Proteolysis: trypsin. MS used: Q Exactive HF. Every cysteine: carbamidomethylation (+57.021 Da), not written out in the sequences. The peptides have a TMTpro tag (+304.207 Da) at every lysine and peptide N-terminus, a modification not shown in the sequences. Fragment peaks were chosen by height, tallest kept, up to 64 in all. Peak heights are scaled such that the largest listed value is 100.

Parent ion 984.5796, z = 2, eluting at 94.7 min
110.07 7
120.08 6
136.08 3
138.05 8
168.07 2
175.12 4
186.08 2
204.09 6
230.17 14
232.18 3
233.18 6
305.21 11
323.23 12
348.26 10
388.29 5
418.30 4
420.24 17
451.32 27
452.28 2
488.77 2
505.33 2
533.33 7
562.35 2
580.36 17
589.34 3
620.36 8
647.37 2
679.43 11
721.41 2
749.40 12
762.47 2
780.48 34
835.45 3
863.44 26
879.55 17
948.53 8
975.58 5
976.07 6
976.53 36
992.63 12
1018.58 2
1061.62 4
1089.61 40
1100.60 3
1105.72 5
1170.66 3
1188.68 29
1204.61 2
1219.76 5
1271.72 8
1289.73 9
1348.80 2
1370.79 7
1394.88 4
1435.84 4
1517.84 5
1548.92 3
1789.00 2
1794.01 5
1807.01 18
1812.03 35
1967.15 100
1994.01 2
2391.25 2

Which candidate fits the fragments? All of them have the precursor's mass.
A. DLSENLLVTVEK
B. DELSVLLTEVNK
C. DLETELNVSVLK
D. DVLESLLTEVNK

Option A: DLSENLLVTVEK. Matched fragment ions of the b and y series: 21 for A, 6 for B, 6 for C and 4 for D.

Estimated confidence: secure, 99%
Matched peaks: 305.21 intact tag | 420.24 b1 | 451.32 y1 | 505.33 a2 | 533.33 b2 | 562.35 y2-18 | 580.36 y2 | 620.36 b3 | 679.43 y3 | 721.41 a4 | 749.40 b4 | 762.47 y4-18 | 780.48 y4 | 835.45 a5 | 863.44 b5 | 879.55 y5 | 948.53 a6 | 975.58 p-18^2+ | 976.07 p-17^2+ | 976.53 b6 | 992.63 y6 | 1061.62 a7 | 1089.61 b7 | 1105.72 y7 | 1188.68 b8 | 1219.76 y8 | 1271.72 b9-18 | 1289.73 b9 | 1348.80 y9 | 1370.79 b10-18 | 1435.84 y10 | 1517.84 b11 | 1548.92 y11